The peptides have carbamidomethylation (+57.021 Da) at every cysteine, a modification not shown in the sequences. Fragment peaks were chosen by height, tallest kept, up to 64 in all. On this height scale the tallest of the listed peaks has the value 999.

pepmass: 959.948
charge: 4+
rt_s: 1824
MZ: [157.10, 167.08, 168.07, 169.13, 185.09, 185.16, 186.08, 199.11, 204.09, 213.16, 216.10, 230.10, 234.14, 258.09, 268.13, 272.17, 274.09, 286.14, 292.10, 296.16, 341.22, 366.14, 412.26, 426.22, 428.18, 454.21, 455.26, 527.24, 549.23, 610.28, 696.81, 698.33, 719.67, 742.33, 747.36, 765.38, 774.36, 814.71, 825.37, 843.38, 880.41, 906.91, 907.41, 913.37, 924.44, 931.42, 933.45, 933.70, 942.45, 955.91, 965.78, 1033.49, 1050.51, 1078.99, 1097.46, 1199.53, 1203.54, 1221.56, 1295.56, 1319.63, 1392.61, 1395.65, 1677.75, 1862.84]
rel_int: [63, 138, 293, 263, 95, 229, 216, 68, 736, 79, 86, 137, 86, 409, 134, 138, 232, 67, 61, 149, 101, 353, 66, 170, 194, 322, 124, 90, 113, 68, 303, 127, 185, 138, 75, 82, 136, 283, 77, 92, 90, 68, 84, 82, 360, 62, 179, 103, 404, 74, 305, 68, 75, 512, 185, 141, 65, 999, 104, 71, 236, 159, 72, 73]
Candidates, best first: {"TNPSQDVTVPCPVPSTPPTPSPSTPPTPSPSCCHPR": "90%"}
PTMs: only the fixed ones
Explained intensity: 61%
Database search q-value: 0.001
Measured neutral mass: 3835.763 Da
Annotation:
1221.56	y23²⁺
1078.99	y20²⁺
258.09	int(PC)
942.45	b9
924.44	b9-H2O
454.21	int(VPCP)
965.78	y27³⁺
696.81	y12²⁺
814.71	y23³⁺
1392.61	y12
428.18	int(PSQD)
1097.46	y9
719.67	y20³⁺
1395.65	b13
296.16	int(TPP)
1199.53	b11
742.33	b7
272.17	y2
167.08	int(PS-H2O)
230.10	int(PC-CO)
268.13	int(PST-H2O)
549.23	y9²⁺
1295.56	y11
185.09	int(PS)
843.38	b8
527.24	int(PSQDV)
216.10	b2
913.37	y7
825.37	b8-H2O
1677.75	y15
199.11	int(TP)
286.14	int(PST)
157.10	int(PS-CO)
931.42	y17²⁺

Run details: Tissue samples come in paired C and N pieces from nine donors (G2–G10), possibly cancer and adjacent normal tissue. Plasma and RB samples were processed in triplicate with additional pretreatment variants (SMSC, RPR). Cleaved with trypsin. Fragment ions were generated by HCD.